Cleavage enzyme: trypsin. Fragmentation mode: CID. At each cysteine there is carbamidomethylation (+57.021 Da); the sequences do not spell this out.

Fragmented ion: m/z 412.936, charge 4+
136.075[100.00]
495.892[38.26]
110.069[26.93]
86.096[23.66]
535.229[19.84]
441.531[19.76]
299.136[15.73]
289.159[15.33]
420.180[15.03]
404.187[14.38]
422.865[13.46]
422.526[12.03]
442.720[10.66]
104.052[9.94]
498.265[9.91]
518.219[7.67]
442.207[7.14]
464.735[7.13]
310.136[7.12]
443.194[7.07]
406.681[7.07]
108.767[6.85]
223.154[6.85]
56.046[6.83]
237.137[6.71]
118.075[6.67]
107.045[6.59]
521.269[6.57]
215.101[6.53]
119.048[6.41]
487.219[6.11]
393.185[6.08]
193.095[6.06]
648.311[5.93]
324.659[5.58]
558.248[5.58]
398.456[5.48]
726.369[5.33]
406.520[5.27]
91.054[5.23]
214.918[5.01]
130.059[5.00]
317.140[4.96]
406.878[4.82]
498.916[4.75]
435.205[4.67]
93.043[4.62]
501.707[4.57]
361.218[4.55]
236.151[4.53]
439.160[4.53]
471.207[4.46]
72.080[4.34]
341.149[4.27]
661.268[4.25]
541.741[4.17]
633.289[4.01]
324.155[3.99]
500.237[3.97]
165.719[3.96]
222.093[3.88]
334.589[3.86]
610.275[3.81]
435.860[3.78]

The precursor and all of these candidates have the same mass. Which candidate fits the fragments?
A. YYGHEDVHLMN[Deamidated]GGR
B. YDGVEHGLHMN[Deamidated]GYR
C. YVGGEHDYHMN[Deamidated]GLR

Which one? A, YYGHEDVHLMN[Deamidated]GGR. The number of matched b and y ions is 12 for A, 1 for B and 1 for C.

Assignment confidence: 0.99
Annotated peaks: V immonium 72.080 | L/I immonium 86.096 | M immonium 104.052 | H immonium 110.069 | Y immonium 136.075 | int(DV) 215.101 | y3 289.159 | a2 299.136 | y6++ 324.659 | y7++ 393.185 | y4 404.187 | y11+++ 422.526 | y11+++ isotope 422.865 | y12+++ 441.531 | y8++ 442.720 | y13+++ 495.892 | y9++ 500.237 | y5 535.229 | y11++ 633.289 | y6 648.311